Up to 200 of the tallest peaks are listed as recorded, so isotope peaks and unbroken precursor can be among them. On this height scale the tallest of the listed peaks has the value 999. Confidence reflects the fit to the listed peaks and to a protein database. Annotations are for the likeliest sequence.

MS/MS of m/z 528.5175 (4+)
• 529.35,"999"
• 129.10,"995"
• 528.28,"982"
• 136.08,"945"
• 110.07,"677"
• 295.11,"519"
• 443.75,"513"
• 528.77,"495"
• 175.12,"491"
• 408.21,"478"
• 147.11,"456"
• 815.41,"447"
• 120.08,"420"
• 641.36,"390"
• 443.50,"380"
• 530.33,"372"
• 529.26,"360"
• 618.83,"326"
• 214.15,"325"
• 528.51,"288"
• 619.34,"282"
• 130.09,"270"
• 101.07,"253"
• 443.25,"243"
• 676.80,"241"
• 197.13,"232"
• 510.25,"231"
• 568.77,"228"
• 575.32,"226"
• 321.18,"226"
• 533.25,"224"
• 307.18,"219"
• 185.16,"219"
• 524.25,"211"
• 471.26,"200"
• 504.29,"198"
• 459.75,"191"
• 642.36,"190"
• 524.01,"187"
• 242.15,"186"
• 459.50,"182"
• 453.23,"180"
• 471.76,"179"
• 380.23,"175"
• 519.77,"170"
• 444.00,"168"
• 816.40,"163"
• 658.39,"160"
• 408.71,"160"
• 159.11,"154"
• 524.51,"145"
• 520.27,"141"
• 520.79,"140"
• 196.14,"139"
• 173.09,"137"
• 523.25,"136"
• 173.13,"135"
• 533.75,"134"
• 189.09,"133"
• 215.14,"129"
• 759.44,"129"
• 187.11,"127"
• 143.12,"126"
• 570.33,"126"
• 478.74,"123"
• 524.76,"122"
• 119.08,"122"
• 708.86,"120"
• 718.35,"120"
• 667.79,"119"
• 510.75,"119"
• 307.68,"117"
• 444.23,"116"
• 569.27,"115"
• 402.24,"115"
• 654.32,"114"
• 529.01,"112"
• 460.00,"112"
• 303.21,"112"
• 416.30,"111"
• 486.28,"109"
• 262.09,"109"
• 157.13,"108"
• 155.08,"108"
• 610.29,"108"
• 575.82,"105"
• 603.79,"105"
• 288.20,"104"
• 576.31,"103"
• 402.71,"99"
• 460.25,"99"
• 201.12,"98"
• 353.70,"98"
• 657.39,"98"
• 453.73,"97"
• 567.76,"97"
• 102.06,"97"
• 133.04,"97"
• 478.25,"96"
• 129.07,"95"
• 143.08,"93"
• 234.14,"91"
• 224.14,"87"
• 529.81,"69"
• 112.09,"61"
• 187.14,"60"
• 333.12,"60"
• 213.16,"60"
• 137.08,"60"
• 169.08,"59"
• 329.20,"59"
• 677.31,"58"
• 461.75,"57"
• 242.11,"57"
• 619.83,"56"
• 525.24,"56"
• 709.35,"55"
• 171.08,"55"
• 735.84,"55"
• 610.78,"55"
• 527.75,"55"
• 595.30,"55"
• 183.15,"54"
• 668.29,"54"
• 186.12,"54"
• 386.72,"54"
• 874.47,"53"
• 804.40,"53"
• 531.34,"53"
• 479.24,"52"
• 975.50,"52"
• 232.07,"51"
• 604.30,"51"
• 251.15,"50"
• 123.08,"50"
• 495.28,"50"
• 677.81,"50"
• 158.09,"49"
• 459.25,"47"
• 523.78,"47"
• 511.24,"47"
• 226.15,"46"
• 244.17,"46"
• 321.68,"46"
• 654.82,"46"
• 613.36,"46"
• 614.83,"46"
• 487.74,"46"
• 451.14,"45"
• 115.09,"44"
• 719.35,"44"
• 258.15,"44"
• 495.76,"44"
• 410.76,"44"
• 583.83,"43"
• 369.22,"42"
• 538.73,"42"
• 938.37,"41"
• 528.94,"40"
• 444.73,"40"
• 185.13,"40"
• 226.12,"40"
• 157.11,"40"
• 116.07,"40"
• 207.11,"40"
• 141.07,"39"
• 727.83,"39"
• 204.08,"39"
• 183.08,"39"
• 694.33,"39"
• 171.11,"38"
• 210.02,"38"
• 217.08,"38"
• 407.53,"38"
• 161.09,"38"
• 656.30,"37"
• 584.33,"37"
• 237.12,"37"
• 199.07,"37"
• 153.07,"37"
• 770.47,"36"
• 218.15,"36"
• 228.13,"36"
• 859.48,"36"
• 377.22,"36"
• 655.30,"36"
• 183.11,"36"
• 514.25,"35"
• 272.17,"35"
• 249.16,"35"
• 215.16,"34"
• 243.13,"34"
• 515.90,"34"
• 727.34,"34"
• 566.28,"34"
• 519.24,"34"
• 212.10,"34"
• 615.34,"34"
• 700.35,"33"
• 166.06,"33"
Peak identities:
imm. Q	101.07
imm. H	110.07
imm. R-NH3	112.09
imm. F	120.08
y(1)-H2O	129.10
y(1)-NH3	130.09
imm. C(cam)	133.04
imm. Y	136.08
imm. Y iso1	137.08
y(1)	147.11
y(2)	303.21
b(5)^2+	321.18
internal-TC(cam)A	333.12
y(6)^2+	380.23
b(6)^2+	402.71
y(3)	416.30
b(7)-H2O^2+	444.23
b(7)-NH3^2+	444.73
b(7)^2+	453.23
b(7)^2+ iso1	453.73
b(4)-H2O	486.28
b(4)	504.29
y(9)^2+	523.78
precursor-H2O^4+	524.01
precursor-NH3^4+	524.25
precursor^4+	528.51
y(4)	530.33
y(4) iso1	531.34
b(8)^2+	533.25
b(8)^2+ iso1	533.75
b(9)^2+	568.77
y(10)^2+	603.79
y(10)^2+ iso1	604.30
b(10)-H2O^2+	610.29
a(5)	613.36
b(5)	641.36
b(5) iso1	642.36
y(11)^2+	654.32
y(11)^2+ iso1	654.82
y(5)	658.39
b(11)-H2O^2+	667.79
b(11)-H2O^2+ iso1	668.29
b(11)^2+	676.80
b(11)^2+ iso1	677.31
b(11)^2+ iso2	677.81
b(12)^2+	727.34
y(12)^2+	735.84
y(6)	759.44
b(6)	804.40
y(7)	874.47
y(8)	975.50
Leading candidate: RLFSHYTC(cam)ATDTQNIRK
How sure: 0.99
Precursor mass error: +1.5 ppm
Share of listed intensity explained: 35%
Neutral mass: 2110.041 Da
Residues whose order the peaks leave open: R1-S4

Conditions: This one is from Homo sapiens. Digested with trypsin. MS/MS fragmentation: HCD.